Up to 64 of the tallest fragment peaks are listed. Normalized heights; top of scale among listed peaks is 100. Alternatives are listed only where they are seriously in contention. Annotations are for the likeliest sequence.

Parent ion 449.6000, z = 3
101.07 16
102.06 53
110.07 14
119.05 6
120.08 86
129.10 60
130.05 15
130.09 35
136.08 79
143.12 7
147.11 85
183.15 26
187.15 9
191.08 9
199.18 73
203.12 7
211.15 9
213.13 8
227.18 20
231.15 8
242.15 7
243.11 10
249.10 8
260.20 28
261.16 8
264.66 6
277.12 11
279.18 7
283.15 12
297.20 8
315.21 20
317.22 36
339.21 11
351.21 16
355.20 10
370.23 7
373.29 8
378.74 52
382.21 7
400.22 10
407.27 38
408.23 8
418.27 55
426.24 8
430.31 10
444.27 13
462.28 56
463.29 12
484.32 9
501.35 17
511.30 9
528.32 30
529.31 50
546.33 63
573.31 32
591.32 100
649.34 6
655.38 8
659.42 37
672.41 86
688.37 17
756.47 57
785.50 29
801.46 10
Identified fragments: {"b5+": 591.32, "Imm-F": 120.08, "y1+": 147.11, "y5+": 546.33, "y1-H2O+": 129.10, "y7+": 756.47, "b4+": 462.28, "y4+": 418.27, "Imm-E": 102.06, "y7++": 378.74, "y5-NH3+": 529.31, "y6+": 659.42, "y3+": 317.22, "y1-NH3+": 130.09, "b5-H2O+": 573.31, "y5-H2O+": 528.32, "y2+": 260.20, "int PL-CO": 183.15, "b3+": 315.21, "b6+": 688.37, "Imm-Q": 101.07, "b4-H2O+": 444.27, "int PLQ": 339.21, "int FE": 277.12, "b7+": 801.46, "int PL": 211.15, "b3-H2O+": 297.20, "int LQ": 242.15, "y7-NH3++": 370.23, "y5-H2O++": 264.66}
Peptide candidates: {"KSVFEPLQTGIK": "very high"}
Modified residues: none; Calculated monoisotopic mass: 1345.7606 Da; Cleavages seen: 9 of 11; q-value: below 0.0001; Neutral mass: 1345.778 Da; Residues whose order the peaks leave open: K1-V3

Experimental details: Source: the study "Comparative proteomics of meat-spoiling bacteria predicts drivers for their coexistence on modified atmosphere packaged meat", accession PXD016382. Sample conditions: material: bacterial cells; medium: meat simulation medium; time: exponential growth phase. Proteins were subjected to digestion with trypsin. Setup: Q Exactive HF-X, HCD.